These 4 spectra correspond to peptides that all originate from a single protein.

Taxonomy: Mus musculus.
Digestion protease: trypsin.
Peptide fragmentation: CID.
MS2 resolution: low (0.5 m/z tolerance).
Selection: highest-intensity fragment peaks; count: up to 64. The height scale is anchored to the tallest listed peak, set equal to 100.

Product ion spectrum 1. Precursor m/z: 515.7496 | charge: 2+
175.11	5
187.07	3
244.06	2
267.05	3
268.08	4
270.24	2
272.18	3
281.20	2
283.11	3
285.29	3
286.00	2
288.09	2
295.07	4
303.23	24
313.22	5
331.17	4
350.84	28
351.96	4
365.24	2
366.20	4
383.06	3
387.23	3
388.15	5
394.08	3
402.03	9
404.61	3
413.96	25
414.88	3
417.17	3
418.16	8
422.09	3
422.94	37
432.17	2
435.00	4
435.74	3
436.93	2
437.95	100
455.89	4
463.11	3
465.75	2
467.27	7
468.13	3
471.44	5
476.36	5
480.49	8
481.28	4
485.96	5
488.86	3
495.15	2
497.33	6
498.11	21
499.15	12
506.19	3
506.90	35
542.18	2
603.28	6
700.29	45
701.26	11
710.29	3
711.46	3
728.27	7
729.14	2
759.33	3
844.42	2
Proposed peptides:
1. ADGSPGKDGAR 99%
Ion assignments:
175.11,y_1
187.07,b_2
244.06,b_3
303.23,y_3
331.17,b_4
350.84,y_7++
413.96,y_9-H2O++
418.16,y_4
422.94,y_9++
506.90,prec-H2O++
603.28,y_6
700.29,y_7
701.26,y_7 13C
710.29,b_8-H2O
728.27,b_8
729.14,b_8 13C

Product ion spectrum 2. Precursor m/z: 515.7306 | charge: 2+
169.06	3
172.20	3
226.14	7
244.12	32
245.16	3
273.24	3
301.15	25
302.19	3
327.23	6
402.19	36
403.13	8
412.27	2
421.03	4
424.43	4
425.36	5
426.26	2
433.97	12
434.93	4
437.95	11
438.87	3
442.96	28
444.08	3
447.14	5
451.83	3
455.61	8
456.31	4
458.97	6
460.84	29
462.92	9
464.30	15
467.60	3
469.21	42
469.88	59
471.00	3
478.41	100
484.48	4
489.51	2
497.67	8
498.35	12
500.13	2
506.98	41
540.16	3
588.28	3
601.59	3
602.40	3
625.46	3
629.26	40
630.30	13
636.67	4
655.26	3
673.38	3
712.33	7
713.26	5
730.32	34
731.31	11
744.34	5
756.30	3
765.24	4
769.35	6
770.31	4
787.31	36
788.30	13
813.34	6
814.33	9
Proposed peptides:
1. NGDRGETGPAG 99%
Ion assignments:
172.20,b_2
226.14,y_3-H2O
244.12,y_3
301.15,y_4
402.19,y_5
403.13,y_5 13C
478.41,b_10++
500.13,b_5
506.98,prec-H2O++
588.28,y_7
629.26,b_6
630.30,b_6 13C
712.33,b_7-H2O
730.32,b_7
731.31,b_7 13C
744.34,y_8
769.35,b_8-H2O
787.31,b_8
788.30,b_8 13C

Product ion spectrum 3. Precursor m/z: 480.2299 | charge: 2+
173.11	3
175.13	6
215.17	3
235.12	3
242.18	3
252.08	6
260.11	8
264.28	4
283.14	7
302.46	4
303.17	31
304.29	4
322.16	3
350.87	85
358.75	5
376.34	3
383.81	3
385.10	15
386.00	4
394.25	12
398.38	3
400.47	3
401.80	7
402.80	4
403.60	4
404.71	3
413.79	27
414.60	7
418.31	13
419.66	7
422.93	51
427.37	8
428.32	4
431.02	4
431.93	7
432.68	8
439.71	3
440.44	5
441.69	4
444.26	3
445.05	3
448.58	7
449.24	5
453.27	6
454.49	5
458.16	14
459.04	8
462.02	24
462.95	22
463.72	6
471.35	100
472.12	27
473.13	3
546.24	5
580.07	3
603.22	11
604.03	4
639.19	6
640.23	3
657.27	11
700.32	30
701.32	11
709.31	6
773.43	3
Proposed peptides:
1. DGSPGKDGAR 99%
Ion assignments:
173.11,b_2
175.13,y_1
260.11,b_3
303.17,y_3
350.87,y_7++
394.25,y_8++
413.79,y_9-H2O++
418.31,y_4
422.93,y_9++
471.35,prec-H2O++
546.24,y_5
603.22,y_6
604.03,y_6 13C
639.19,b_7-H2O
657.27,b_7
700.32,y_7
701.32,y_7 13C

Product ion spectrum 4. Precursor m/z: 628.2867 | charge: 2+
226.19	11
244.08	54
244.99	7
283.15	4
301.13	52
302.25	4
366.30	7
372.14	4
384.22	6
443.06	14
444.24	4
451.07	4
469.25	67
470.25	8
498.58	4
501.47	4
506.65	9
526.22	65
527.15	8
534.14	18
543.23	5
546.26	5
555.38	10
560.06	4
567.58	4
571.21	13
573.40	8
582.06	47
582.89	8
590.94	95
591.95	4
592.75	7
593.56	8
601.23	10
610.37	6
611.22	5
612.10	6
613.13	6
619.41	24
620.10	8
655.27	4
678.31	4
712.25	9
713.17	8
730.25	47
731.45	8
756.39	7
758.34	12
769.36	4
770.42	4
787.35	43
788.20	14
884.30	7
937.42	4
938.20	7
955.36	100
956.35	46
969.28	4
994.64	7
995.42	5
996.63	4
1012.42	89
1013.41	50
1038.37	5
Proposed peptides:
1. NGDRGETGPAGPAG 99%
Ion assignments:
226.19,y_3-H2O or y_6-H2O++
244.08,y_3
283.15,y_4-H2O
301.13,y_4
372.14,y_5
443.06,b_4
444.24,b_4 13C
469.25,y_6
470.25,y_6 13C
506.65,b_11++
526.22,y_7
527.15,y_7 13C
555.38,b_12++
571.21,y_13++
590.94,b_13++
601.23,a_6
619.41,prec-H2O++
712.25,b_7-H2O
730.25,b_7
731.45,b_7 13C
756.39,y_9
769.36,b_8-H2O
787.35,b_8
788.20,b_8 13C
884.30,b_9
937.42,b_10-H2O
955.36,b_10
956.35,b_10 13C
1012.42,b_11
1013.41,b_11 13C

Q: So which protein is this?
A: Collagen alpha-1(I) chain (Col1a1, P11087).

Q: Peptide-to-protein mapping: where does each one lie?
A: ADGSPGKDGAR (742-752), DGSPGKDGAR (743-752), NGDRGETGPAG (1052-1062), NGDRGETGPAGPAG (1052-1065).

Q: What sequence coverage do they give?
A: The sequence coverage is 25 of 1453 residues, equal to 2%.